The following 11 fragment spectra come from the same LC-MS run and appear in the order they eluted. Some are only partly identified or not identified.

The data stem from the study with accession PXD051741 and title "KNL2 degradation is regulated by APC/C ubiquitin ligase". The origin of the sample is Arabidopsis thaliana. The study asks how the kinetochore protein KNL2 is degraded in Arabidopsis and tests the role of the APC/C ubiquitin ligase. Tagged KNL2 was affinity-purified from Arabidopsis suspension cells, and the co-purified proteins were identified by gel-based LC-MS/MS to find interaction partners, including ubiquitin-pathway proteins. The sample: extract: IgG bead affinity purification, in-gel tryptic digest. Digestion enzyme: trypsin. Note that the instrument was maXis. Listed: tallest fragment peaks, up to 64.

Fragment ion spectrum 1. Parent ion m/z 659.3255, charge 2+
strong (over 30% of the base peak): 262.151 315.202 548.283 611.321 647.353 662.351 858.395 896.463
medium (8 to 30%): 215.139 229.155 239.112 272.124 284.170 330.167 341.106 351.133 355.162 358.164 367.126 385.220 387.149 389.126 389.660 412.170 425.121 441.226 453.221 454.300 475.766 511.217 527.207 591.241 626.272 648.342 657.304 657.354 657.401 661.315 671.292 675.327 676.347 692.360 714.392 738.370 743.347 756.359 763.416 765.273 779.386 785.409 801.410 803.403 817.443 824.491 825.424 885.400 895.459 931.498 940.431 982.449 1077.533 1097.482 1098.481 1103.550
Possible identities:
* VDGDNGIVYTHK	99%
Marked peaks: y(4) = 548.283, y(5) = 647.353, b(4) = 387.149, y(10) = 1103.550, y(3) = 385.220, y(8) = 931.498, y(2) = 284.170, b(3) = 272.124, y(7) = 817.443, b(7) = 671.292

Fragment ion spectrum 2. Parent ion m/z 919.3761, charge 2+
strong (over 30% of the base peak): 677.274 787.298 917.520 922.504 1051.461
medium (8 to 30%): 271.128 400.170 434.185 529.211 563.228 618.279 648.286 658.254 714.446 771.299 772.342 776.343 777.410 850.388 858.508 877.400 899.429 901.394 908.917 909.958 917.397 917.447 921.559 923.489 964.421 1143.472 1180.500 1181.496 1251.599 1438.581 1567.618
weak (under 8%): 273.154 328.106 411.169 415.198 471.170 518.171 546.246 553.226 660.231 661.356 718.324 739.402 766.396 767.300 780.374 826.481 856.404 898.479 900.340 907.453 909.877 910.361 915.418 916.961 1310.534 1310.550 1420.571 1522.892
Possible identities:
* [+42.0106]-VEEEEESSTVNEGDDK	90%
Marked peaks: y(10) = 1051.461, y(6) = 677.274, b(6) = 787.298, b(5) = 658.254, b(3) = 400.170, y(14) = 1567.618, y(4) = 434.185, y(9) = 964.421, y(7) = 776.343, y(8) = 877.400, b(2) = 271.128, y(5) = 563.228, y(11) M+1 = 1181.496, b(4) = 529.211, y(11) = 1180.500, b(10)-H2O = 1143.472, y(13) = 1438.581, y(13)-H2O = 1420.571, precursor-H2O²⁺ = 910.361

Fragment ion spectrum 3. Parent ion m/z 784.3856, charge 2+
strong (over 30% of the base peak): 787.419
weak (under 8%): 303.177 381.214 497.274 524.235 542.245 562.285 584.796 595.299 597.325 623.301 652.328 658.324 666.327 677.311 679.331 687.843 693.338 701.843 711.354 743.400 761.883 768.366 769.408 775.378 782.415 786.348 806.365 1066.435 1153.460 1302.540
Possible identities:
* KPEEINKEEYAAF	70%
Marked peaks: b(12)²⁺ = 701.843, b(11)²⁺ = 666.327, precursor-H2O²⁺ = 775.378, b(5) = 597.325, b(6) = 711.354, b(12)-NH3²⁺ = 693.338

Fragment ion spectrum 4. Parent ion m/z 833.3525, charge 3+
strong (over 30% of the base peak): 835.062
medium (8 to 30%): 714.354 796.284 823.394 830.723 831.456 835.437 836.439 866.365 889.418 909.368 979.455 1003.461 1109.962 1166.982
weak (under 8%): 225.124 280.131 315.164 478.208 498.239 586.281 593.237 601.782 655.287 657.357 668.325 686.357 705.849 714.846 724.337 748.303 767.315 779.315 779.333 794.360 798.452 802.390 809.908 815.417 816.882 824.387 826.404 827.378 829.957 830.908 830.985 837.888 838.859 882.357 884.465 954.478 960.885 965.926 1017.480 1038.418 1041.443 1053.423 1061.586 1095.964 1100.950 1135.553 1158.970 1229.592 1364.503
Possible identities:
* HQNEDGDLEDDNINSSHQGINF	90%
Marked peaks: b(20)²⁺ = 1109.962, y(9) = 1003.461, b(21)²⁺ = 1166.982, b(7) = 796.284, b(8) = 909.368, y(8) = 889.418, b(13)²⁺ = 748.303, b(19)²⁺ = 1053.423, internal INS = 315.164, b(9) = 1038.418, b(20)-H2O²⁺ = 1100.950, y(2) = 280.131, y(7) = 802.390, b(17)²⁺ = 960.885, b(12)-H2O = 1364.503

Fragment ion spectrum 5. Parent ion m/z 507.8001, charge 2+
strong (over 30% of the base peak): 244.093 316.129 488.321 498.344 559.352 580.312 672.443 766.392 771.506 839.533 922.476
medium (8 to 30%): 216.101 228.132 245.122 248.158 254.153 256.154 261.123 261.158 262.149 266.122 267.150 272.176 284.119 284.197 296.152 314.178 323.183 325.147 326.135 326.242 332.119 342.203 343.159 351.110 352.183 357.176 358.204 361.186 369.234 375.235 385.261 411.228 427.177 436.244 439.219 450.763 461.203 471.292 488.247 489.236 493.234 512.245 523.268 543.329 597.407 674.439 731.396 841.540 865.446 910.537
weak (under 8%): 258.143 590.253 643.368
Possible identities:
* NEVLALLSR	99%
Marked peaks: y(6) = 672.443, y(7) = 771.506, y(5) = 559.352, b(2) = 244.093, y(4) = 488.321, a(2) = 216.101, b(3)-NH3 = 326.135, b(3) = 343.159, y(3) = 375.235, y(3)-NH3 = 358.204, y(2) = 262.149, internal VLA = 284.197, y(2)-NH3 = 245.122, y(4)-NH3 = 471.292, b(4)-NH3 = 439.219, b(3)-H2O = 325.147, internal EVL = 342.203

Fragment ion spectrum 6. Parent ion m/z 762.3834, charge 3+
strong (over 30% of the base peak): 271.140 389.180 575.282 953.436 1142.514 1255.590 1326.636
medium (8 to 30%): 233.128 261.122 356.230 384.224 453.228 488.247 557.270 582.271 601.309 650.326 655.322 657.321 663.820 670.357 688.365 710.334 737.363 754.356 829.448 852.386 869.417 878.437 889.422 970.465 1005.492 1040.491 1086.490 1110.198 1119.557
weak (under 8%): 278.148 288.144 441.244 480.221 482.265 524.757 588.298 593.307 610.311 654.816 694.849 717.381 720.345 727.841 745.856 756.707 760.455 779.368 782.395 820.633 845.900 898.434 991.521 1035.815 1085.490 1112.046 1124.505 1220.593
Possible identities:
* IYADKEN[+0.9840]GIITLTDSGIGM[+15.9949]TR	85%
Marked peaks: y(9) = 953.436, y(11)-H2O²⁺ = 575.282, b(9) = 1005.492, y(8) = 852.386, y(7) = 737.363, b(11)-H2O²⁺ = 601.309, y(6) = 650.326, y(13)-H2O²⁺ = 688.365, y(4) = 480.221, b(11)²⁺ = 610.311, b(13)²⁺ = 717.381, y(5) = 593.307, precursor-NH3³⁺ = 756.707, b(6) = 720.345, y(10)-H2O²⁺ = 524.757

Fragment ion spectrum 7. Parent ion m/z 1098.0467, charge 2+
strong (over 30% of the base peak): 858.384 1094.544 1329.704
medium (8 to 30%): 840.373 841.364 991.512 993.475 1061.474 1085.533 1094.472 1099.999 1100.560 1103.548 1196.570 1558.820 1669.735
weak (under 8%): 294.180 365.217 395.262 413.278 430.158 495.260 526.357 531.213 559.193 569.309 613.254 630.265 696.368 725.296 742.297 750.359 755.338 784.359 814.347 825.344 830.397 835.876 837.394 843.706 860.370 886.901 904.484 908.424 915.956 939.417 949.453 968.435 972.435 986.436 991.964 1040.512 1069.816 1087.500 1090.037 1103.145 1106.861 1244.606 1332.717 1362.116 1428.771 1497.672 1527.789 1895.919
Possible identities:
* VLSLLN[+0.9840]GGQSSGLMSSSDNTVK	85%
Marked peaks: y(17) = 1669.735, y(8) = 837.394, y(9) = 968.435, b(5) = 526.357, y(20)²⁺ = 991.964, b(4) = 413.278, y(7) = 750.359, y(19) = 1895.919, b(11)-NH3 = 1040.512, b(4)-H2O = 395.262, y(15) = 1497.672

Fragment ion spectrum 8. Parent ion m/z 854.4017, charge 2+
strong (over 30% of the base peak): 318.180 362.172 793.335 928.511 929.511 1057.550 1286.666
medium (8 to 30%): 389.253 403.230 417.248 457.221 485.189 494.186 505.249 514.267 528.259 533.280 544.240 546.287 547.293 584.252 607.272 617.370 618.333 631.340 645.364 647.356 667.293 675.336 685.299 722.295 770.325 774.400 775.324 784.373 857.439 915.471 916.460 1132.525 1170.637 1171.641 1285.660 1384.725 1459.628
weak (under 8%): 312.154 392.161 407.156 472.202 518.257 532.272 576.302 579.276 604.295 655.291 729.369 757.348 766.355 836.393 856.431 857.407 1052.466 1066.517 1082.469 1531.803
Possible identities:
* SYQDLDAPEEEVTVI	85%
Marked peaks: b(7) = 793.335, b(5) = 607.272, b(6) = 722.295, b(4) = 494.186, b(13)-H2O = 1459.628, b(7)-H2O = 775.324, y(8) = 915.471, a(5) = 579.276

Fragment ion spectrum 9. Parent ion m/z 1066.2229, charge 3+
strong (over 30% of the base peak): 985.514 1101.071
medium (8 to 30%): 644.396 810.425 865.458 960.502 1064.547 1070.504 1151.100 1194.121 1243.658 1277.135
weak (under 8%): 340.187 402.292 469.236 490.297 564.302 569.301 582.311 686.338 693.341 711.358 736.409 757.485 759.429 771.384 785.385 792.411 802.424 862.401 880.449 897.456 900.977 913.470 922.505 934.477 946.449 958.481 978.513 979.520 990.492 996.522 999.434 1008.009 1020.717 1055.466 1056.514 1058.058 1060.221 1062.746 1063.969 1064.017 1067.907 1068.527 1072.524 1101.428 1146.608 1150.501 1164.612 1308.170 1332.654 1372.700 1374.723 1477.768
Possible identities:
* ELPIEEVSVSLVDAPEDEKMN[+0.9840]LIPVTISK with an M+1 precursor	85%
Marked peaks: b(7) = 810.425, y(6) = 644.396, b(6) = 711.358, b(9)-H2O M+1 = 979.520, b(7)-H2O = 792.411, b(5) = 582.311, b(9)-H2O = 978.513, b(9) = 996.522, b(6)-H2O = 693.341, precursor-NH3³⁺ = 1060.221, b(5)-H2O = 564.302, b(3) = 340.187, b(8) = 897.456, b(25)²⁺ = 1374.723, y(7) = 757.485

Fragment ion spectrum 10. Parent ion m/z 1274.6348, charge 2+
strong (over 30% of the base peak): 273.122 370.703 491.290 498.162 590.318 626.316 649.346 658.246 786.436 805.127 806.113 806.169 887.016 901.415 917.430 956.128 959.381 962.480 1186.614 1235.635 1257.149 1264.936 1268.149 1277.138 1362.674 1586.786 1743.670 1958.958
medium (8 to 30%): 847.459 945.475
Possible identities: unknown

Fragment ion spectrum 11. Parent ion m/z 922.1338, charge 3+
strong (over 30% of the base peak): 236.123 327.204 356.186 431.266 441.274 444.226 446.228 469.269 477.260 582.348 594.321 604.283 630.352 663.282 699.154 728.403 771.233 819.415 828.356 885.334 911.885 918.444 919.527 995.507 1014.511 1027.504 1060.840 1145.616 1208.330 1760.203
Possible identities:
* [+42.0106]-VVDLLYDTAIISSGFTPDSPAELGNK	40%
Marked peaks: b(4) = 469.269, y(10) = 1027.504, b(5) = 582.348, a(4) = 441.274, b(9)-H2O = 1014.511, b(10) = 1145.616, y(4) = 431.266, y(7) = 728.403, b(3) = 356.186